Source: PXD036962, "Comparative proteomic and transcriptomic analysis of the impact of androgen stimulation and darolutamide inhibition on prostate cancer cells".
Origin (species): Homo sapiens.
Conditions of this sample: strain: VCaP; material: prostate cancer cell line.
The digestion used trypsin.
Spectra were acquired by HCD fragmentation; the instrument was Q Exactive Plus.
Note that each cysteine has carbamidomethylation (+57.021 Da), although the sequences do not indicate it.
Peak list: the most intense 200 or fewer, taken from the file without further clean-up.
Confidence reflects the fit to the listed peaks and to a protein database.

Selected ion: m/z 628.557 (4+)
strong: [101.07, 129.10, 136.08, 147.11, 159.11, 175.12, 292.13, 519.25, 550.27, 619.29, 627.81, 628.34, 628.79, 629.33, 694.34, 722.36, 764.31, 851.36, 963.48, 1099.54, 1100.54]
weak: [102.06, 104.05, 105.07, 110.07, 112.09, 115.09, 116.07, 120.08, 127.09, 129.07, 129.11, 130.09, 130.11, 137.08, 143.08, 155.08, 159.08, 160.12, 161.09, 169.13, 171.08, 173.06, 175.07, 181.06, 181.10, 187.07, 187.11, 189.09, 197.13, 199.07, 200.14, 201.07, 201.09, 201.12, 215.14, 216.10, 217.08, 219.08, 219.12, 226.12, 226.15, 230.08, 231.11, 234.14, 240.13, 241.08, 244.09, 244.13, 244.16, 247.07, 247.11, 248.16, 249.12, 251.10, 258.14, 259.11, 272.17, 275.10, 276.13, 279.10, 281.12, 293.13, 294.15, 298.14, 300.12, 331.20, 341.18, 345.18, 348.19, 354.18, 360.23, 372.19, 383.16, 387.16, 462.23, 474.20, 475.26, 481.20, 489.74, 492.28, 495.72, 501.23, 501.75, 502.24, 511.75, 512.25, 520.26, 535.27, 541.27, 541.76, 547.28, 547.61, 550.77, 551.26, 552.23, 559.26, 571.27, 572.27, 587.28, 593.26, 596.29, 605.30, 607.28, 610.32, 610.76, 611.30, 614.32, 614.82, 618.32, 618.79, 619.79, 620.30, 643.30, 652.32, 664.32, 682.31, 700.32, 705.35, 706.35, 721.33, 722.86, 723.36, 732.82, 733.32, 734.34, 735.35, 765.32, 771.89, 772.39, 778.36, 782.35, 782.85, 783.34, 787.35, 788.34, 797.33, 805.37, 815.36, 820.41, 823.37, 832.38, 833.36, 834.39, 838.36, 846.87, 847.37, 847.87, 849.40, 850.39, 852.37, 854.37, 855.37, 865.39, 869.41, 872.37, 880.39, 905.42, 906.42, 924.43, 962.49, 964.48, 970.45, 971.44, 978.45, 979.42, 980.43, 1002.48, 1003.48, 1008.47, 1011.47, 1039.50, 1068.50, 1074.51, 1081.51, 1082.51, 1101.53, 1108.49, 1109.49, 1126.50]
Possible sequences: {"GGKEEAAGDGPVSEKPPAESVGNGGSK": "99%"}
Calculated mass: 2510.1885 Da | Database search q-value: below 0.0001 | Protein's organism: Homo sapiens
Explained peaks: 102.06 E immonium; 129.10 y1-H2O; 130.09 y1-NH3; 130.11 y1-H2O isotope; 147.11 y1; 226.12 b3-NH3; 230.08 internal GDG; 234.14 y2; 244.09 internal AGD; 244.13 internal SVG; 298.14 internal PAE; 341.18 internal GPVS; 345.18 internal SEK; 348.19 y4; 354.18 b4-H2O; 372.19 b4; 462.23 y5; 501.23 b5; 501.75 y11^2; 502.24 b5 isotope; 519.25 y6; 520.26 y6 isotope; 541.27 y12-H2O^2; 541.76 y12-NH3^2; 547.28 y17^3; 547.61 y17^3 isotope; 550.27 y12^2; 550.77 y12^2 isotope; 572.27 b6; 605.30 y13-H2O^2; 614.32 y13^2; 614.82 y13^2 isotope; 618.32 y7; 643.30 b7; 682.31 b8-H2O; 700.32 b8; 705.35 y8; 706.35 y8 isotope; 722.36 y15^2; 722.86 y15^2 isotope; 723.36 y15^2 2nd isotope; 771.89 y16^2; 772.39 y16^2 isotope; 797.33 b9-H2O; 815.36 b9; 820.41 y17^2; 834.39 y9; 854.37 b10-H2O; 855.37 b10-H2O isotope; 872.37 b10; 905.42 y10; 906.42 y10 isotope; 970.45 y21^2; 1002.48 y11; 1068.50 b12; 1081.51 y12-H2O; 1082.51 b23^2; 1099.54 y12; 1100.54 y12 isotope; 1126.50 y24-NH3^2